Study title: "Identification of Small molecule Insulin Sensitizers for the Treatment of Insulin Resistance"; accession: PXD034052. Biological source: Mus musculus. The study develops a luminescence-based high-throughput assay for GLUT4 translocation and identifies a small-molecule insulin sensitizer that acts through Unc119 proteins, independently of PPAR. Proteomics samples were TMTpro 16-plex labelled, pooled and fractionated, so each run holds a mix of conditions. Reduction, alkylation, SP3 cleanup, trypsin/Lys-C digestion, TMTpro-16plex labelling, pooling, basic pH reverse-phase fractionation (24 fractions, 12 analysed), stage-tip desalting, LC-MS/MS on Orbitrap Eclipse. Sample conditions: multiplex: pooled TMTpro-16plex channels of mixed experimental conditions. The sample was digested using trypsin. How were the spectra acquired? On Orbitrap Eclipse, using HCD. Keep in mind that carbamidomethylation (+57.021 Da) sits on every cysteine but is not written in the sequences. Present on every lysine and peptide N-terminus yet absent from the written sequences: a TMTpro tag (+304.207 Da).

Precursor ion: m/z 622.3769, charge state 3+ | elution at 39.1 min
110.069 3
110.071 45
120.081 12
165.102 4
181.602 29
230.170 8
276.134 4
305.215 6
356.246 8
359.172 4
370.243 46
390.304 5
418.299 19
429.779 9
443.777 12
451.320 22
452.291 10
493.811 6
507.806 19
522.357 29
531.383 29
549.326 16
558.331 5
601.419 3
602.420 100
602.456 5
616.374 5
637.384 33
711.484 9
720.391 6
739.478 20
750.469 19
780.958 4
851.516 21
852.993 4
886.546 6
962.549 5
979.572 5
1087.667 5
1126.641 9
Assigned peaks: b3 at 602.420; b4++ at 370.243; H immonium at 110.071; y3 at 637.384; b2 at 531.383; y2 at 522.357; y1 at 451.320; y5 at 851.516; b4 at 739.478; y4 at 750.469; b6++ at 507.806; b1 at 418.299; b7-H2O++ at 549.326; b5++ at 443.777; F immonium at 120.081; a4 at 711.484; y7 at 1126.641; tag ion at 305.215; b5 at 886.546; precursor-H2O+++ at 616.374; y6-NH3 at 962.549; y6 at 979.572; b7++ at 558.331; a1 at 390.304; int(FQ) at 276.134
Best hit: LIAHFQTLDAK
Confidence: 99%
Monoisotopic mass: 1864.1068 Da
Matched intensity: 82%
Source protein: Kelch domain-containing protein 4 (Klhdc4, Q921I2)
Position in protein: 39-49
Organism: Mus musculus
Neutral mass: 1864.109 Da